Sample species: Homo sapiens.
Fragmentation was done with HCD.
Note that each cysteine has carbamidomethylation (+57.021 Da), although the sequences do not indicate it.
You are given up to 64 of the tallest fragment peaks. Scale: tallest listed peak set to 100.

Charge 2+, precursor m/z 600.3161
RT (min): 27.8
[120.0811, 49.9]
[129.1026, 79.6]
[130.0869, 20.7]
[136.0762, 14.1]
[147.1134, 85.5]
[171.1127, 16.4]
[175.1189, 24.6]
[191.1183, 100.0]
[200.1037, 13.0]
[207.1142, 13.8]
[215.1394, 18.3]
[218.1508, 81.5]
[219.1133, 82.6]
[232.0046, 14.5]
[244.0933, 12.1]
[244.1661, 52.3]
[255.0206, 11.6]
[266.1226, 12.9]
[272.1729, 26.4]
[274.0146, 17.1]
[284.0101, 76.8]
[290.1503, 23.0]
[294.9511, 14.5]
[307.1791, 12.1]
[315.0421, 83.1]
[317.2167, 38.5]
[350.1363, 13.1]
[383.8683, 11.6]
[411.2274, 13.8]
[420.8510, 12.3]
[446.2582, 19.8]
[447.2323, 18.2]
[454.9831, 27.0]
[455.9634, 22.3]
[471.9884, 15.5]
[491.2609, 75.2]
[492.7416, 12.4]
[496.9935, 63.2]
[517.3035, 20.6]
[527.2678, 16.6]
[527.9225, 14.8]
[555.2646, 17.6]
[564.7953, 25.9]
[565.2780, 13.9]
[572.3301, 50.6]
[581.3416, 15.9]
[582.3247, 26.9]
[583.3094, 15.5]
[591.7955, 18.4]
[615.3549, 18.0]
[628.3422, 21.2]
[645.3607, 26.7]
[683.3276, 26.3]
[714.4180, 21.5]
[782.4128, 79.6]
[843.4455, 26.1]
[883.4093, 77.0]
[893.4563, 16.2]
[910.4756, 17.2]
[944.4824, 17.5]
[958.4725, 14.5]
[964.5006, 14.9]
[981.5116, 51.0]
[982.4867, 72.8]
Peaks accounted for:
ion	m/z
y1	147.1134
y2	218.1508
y3	317.2167
y4	446.2582
y5	517.3035
y6	645.3607
y7	782.4128
y8	910.4756
y9	981.5116
y9 2+	491.2609
y10 2+	564.7953
b2	219.1133
b3	290.1503
b5	555.2646
b6	683.3276
b8	883.4093
b9	982.4867
b10 2+	527.2678
y1-H2O	129.1026
y1-NH3	130.0869
y8-NH3	893.4563
y8-NH3 2+	447.2323
y9-NH3	964.5006
a2	191.1183
parent-NH3 2+	591.7955
internal VA	171.1127
internal AQ	200.1037
Imm-F	120.0811
Rank 1: AFAQHQAEVAK (99%)
Modified residues: none | Elemental formula: C53H82N16O16 | Precursor error: +6.8 ppm | Share of listed intensity explained: 58% | Cleavages seen: 10 of 10 | Taxon: Homo sapiens | Precursor neutral mass: 1198.618 Da